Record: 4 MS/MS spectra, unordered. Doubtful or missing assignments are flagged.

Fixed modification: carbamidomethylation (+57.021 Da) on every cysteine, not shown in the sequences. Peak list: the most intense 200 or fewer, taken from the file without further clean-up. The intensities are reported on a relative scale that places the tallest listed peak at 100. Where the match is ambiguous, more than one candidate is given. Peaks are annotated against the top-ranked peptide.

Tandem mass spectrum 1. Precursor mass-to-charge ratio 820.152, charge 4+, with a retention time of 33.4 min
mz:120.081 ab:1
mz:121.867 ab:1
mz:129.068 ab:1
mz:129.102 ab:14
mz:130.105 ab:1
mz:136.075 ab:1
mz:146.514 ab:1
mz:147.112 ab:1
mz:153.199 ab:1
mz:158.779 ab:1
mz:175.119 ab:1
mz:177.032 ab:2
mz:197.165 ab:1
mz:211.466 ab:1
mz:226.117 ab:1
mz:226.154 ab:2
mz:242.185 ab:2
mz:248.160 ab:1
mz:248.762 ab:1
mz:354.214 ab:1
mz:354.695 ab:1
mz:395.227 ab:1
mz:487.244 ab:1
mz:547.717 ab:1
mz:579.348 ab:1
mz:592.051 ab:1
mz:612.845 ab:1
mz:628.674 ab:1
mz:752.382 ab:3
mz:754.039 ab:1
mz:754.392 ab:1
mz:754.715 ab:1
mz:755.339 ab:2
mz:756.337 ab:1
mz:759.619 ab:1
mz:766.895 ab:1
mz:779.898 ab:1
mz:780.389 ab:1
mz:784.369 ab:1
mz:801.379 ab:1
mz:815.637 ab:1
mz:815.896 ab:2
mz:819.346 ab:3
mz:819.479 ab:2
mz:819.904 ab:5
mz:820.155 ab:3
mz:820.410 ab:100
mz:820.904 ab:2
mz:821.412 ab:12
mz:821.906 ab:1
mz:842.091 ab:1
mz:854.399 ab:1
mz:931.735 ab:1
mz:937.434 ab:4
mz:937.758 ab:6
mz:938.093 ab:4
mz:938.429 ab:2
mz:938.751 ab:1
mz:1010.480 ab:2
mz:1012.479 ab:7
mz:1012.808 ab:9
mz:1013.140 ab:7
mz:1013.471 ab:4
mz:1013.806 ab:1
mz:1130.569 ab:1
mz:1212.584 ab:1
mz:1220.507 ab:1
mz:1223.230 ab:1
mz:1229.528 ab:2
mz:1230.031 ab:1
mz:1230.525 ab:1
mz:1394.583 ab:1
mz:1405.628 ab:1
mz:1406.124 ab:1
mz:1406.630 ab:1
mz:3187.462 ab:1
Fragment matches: y1 +K (147.112), y2 +T (248.160), y3 +F (395.227), y6 +NMD (755.339), y7 +V (854.399), y24++ (1405.628), y24+++ (937.434), y26+++ +PK (1012.479), b2 +IK (242.185), b16+++ (628.674), b20++ (1130.569), b20+++ (754.039), b26+++ (1010.480), y1-H2O (129.102), y21-NH3++ (1220.507), p-NH3++++ (815.637), p++++ (819.904), int(KPQ) (354.214), imm F (120.081), imm Y (136.075), y1-H2O M+1 (130.105), y6 M+1 (756.337), p++++ M+1 (820.155), y26+++ M+1 (1012.808), y26+++ M+2 (1013.140), y26+++ M+3 (1013.471), y24++ M+1 (1406.124), y24++ M+2 (1406.630)
Interpretation: IKPKPQKPTHEQREADSSSDYVNMDFTK selected as M+1
ID confidence: likely, 75%
Other candidates: IKPKPQKPTHEQ[Deamidated]READSSSDYVNMDFTK - long shot, 10%
The 1 Da shift has two readings: isotope or deamidation.
Source protein: Insulin receptor substrate 4 (IRS4, O14654)

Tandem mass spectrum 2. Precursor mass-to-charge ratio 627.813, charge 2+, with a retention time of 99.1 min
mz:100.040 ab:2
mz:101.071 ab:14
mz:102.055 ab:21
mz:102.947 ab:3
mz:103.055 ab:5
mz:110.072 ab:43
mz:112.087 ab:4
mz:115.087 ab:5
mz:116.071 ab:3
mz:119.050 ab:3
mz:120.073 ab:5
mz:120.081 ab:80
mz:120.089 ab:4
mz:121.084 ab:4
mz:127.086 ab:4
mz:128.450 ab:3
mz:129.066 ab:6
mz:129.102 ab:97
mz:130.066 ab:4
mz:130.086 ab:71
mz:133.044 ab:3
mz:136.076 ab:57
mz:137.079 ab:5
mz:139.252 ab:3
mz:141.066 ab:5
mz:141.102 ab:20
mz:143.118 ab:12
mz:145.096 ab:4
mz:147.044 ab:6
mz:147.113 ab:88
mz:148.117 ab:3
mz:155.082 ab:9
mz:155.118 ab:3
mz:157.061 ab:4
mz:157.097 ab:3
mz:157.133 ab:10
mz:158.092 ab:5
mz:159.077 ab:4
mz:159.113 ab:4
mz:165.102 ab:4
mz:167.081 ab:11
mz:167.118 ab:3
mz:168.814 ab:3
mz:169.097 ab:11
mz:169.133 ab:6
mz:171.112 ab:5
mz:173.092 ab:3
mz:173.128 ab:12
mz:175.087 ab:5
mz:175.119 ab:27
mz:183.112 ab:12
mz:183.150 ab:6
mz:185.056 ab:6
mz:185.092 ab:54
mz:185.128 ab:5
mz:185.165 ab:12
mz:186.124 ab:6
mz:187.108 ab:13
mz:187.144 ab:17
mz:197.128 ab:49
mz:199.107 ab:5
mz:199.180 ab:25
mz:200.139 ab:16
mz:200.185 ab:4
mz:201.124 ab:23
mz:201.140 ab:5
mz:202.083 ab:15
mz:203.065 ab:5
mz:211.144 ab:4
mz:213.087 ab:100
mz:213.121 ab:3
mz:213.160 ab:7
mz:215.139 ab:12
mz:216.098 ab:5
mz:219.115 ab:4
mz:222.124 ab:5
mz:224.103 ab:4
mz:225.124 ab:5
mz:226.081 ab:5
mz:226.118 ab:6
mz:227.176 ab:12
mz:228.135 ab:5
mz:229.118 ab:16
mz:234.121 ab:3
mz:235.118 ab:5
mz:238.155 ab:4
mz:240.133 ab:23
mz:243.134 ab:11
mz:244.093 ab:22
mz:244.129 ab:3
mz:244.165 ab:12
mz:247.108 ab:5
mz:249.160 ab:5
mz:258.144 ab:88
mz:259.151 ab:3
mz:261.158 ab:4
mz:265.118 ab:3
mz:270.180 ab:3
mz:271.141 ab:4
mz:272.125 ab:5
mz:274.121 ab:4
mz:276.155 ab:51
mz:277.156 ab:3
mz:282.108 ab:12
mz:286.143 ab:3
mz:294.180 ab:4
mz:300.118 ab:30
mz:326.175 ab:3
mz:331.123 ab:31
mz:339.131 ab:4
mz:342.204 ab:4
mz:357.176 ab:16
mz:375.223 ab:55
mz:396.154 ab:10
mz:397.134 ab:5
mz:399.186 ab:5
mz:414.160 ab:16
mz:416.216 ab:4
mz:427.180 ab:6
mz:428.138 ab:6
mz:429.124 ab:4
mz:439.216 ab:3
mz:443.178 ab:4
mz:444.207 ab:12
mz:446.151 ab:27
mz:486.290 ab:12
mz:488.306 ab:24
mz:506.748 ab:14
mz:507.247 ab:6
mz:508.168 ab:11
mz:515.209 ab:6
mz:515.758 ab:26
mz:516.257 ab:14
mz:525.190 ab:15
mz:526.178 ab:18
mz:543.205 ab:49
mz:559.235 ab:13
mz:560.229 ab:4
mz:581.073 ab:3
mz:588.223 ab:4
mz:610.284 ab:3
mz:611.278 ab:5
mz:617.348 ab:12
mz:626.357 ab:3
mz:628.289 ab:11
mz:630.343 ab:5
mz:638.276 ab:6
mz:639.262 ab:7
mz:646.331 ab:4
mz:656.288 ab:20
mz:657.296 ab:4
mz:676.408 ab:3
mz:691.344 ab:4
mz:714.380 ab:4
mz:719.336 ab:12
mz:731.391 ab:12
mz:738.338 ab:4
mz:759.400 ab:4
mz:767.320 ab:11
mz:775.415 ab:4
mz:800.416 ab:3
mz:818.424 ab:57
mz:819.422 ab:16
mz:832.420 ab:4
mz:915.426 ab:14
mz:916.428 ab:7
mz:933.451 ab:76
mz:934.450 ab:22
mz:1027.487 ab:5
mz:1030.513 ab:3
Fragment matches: y1 +K (147.113), y2 +E (276.155), y3 +V (375.223), y4 +I (488.306), y5 +E (617.348), y6 +N (731.391), y7 +S (818.424), y8 +D (933.451), y9++ +P (515.758), b2 +[Gln->pyro-Glu]-QL (225.124), b6 (638.276), b7 +E (767.320), y1-H2O (129.102), y1-NH3 (130.086), y2-H2O (258.144), y7-H2O (800.416), y9-H2O++ (506.748), a2 (197.128), a3 (294.180), a6 (610.284), int(PDS-H2O) (282.108), int(PDS) (300.118), int(SNE) (331.123), int(EIV) (342.204), int(NEI) (357.176), int(PDSN) (414.160), int(SNEI) (444.207), int(DSNE) (446.151), int(PDSNE) (543.205), int(PDSNEI) (656.288), imm Q (101.071), imm E (102.055), y1 M+1 (148.117), y2 M+1 (277.156), y9-H2O++ M+1 (507.247), y9++ M+1 (516.257), int(PDSNEI) M+1 (657.296), y7 M+1 (819.422), y8 M+1 (934.450)
Interpretation: [Gln->pyro-Glu]-QLPDSNEIVEK
ID confidence: near certain, 99%
Calculated monoisotopic mass: 1253.6139 Da
Explained intensity: 47%
Source protein: Prostaglandin G/H synthase 2 (PTGS2, P35354)

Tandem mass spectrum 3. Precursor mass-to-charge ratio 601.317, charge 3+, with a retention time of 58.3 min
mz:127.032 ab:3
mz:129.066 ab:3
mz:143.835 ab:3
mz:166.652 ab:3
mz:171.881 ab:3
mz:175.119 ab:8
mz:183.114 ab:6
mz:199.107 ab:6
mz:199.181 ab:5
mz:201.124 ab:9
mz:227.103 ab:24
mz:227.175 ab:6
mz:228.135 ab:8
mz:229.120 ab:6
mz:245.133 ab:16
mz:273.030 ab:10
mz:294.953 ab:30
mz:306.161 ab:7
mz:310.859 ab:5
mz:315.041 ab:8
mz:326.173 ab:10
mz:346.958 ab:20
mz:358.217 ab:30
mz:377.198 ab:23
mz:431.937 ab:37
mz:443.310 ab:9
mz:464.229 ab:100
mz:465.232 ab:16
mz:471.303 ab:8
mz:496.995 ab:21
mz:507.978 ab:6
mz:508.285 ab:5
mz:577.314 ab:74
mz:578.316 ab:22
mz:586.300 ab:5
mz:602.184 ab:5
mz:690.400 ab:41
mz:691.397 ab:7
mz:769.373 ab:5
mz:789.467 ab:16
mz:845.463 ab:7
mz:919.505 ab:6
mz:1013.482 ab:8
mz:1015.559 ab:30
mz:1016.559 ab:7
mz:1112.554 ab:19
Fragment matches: y1 +R (175.119), y2 +M (306.161), y3 +A (377.198), y4 +S (464.229), y5 +L (577.314), y6 +L (690.400), y7 +V (789.467), y9 +PE (1015.559), y9++ (508.285), b2 +GA (129.066), b3 +V (228.135), b10 (1013.482), b11 +V (1112.554), b8-H2O (769.373), int(LS-H2O) (183.114), int(TP) (199.107), int(LL-CO) (199.181), int(LS) (201.124), int(PE) (227.103), int(LL) (227.175), int(VQ[Deamidated]) (229.120), int(PEV) (326.173), y4 M+1 (465.232), y5 M+1 (578.316), y6 M+1 (691.397), y9 M+1 (1016.559)
Interpretation: GAVQ[Deamidated]DTLTPEVLLSAMR
ID confidence: near certain, 99%
Calculated monoisotopic mass: 1800.9292 Da
Explained intensity: 67%
Source protein: Solute carrier family 22 member 12 (SLC22A12, Q96S37)

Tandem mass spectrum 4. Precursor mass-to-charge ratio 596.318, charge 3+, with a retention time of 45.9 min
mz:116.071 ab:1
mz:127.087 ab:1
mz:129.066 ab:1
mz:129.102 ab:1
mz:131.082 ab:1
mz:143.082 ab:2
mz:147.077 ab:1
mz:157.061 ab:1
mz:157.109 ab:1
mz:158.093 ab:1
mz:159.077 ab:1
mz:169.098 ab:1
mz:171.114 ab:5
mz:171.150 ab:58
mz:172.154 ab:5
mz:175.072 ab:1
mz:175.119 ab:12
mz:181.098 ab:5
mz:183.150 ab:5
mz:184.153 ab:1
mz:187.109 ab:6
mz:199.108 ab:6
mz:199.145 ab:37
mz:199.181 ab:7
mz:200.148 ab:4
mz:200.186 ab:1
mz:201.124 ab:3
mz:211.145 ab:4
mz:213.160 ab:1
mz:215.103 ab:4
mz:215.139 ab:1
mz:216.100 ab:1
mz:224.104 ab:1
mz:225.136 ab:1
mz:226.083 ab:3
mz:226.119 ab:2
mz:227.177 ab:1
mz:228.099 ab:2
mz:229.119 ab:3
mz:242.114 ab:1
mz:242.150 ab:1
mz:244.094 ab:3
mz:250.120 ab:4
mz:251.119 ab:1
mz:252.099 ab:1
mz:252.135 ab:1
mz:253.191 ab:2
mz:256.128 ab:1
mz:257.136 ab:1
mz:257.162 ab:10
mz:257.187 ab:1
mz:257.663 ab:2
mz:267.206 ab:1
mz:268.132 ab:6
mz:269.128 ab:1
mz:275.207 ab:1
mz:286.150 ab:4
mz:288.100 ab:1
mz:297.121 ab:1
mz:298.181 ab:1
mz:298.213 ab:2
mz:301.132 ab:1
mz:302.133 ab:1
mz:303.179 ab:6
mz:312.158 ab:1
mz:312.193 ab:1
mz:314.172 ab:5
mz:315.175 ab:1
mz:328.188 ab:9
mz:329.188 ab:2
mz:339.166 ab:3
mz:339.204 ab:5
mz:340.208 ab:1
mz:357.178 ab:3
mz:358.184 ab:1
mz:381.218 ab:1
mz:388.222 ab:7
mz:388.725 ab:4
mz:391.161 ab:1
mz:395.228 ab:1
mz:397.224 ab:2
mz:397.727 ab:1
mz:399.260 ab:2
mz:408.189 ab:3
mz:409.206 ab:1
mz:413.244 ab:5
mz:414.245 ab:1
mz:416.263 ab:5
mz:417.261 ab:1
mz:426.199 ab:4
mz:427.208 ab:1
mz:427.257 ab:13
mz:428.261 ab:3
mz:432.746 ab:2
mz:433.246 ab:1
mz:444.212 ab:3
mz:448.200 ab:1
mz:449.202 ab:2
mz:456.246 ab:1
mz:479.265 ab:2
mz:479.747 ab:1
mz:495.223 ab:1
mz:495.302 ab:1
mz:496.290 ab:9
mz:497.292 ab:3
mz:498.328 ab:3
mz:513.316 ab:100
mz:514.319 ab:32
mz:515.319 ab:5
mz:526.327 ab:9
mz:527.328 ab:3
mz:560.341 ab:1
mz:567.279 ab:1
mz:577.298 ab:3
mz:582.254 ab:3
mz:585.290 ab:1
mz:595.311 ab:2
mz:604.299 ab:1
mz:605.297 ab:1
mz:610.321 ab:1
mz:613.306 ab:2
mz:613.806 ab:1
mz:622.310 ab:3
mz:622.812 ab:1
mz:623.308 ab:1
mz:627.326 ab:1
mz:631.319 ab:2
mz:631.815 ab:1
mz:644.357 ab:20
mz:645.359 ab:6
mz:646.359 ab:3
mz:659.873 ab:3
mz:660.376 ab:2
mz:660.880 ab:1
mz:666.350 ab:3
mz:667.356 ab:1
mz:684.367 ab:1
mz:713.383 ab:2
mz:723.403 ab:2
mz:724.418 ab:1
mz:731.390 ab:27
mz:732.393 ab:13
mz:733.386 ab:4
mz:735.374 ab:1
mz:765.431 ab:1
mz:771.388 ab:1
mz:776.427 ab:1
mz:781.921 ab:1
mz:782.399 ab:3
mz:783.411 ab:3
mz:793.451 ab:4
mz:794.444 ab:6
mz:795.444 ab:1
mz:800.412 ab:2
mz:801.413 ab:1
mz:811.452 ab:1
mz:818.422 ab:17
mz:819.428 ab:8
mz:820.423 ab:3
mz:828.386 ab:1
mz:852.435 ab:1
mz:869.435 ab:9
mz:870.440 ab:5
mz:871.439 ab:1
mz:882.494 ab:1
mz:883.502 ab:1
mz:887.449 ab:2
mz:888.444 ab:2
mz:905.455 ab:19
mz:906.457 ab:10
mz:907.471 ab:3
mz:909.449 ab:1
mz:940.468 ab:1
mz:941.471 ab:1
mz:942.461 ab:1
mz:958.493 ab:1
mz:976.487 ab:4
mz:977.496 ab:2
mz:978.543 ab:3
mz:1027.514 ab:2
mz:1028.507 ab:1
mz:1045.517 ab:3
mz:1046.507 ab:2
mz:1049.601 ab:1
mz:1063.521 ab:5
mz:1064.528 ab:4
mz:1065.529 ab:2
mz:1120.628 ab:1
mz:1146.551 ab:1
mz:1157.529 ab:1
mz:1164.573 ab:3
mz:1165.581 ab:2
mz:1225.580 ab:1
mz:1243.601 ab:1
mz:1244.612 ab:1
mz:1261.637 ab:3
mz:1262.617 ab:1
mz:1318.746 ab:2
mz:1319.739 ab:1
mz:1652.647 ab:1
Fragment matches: y1 +R (175.119), y2 +Q (303.179), y3 +L (416.263), y4 +P (513.316), y4++ (257.162), y5 +M (644.357), y6 +S (731.390), y7 +S (818.422), y8 +S (905.455), y9 +A (976.487), y10 +S (1063.521), y11 +T (1164.573), y12++ +P (631.319), b2 +VV (199.145), b3 +V (298.213), b4 +D (413.244), b5 +L (526.327), b8 +PTS (811.452), b9 +A (882.494), y1-H2O (157.109), y1-NH3 (158.093), y2-NH3 (286.150), y4-H2O (495.302), y4-NH3 (496.290), y5-NH3 (627.326), y5-NH3++ (314.172), y6-H2O (713.383), y7-H2O (800.412), y8-H2O (887.449), y9-H2O++ (479.747), y10-H2O (1045.517), y11-H2O (1146.551), y12-H2O++ (622.310), b4-H2O (395.228), b8-H2O (793.451), a2 (171.150), a5 (498.328), int(SA-CO) (131.082), int(SS-CO) (147.077), int(SS-H2O) (157.061), int(SA) (159.077), int(PT-CO) (171.114), int(SS) (175.072), int(PT-H2O) (181.098), int(LP-CO) (183.150), int(VD-CO) (187.109), int(PT) (199.108), int(DL-CO) (201.124), int(LP) (211.145), int(VD) (215.103), int(DL) (229.119), int(LQ) (242.150), int(LPT) (312.193), int(VDL) (328.188), int(PLQ) (339.204), int(PTSA) (357.178), int(VVDL) (427.257), int(PTSAS) (444.212), a2 M+1 (172.154), int(LP-CO) M+1 (184.153), b2 M+1 (200.148), y4++ M+1 (257.663), int(VDL) M+1 (329.188), int(PLQ) M+1 (340.208), int(PTSA) M+1 (358.184), b4 M+1 (414.245), int(VVDL) M+1 (428.261), y4-NH3 M+1 (497.292), y4 M+1 (514.319), y4 M+2 (515.319), b5 M+1 (527.328), y12-H2O++ M+1 (622.812), y12-H2O++ M+2 (623.308), y12++ M+1 (631.815), y5 M+1 (645.359), y5 M+2 (646.359), y6 M+1 (732.393), y7-H2O M+1 (801.413), y7 M+1 (819.428), b9 M+1 (883.502), y8 M+1 (906.457), y9 M+1 (977.496), y10 M+1 (1064.528), y10 M+2 (1065.529), y11 M+1 (1165.581)
Interpretation: VVVDLPTSASSSMPLQR
ID confidence: near certain, 99%
Calculated monoisotopic mass: 1785.9295 Da
Explained intensity: 75%
Source protein: Phakinin (BFSP2, Q13515)

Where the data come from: The sample under study is from Homo sapiens. Peptides were generated by digestion with trypsin. The spectra were recorded with HCD fragmentation.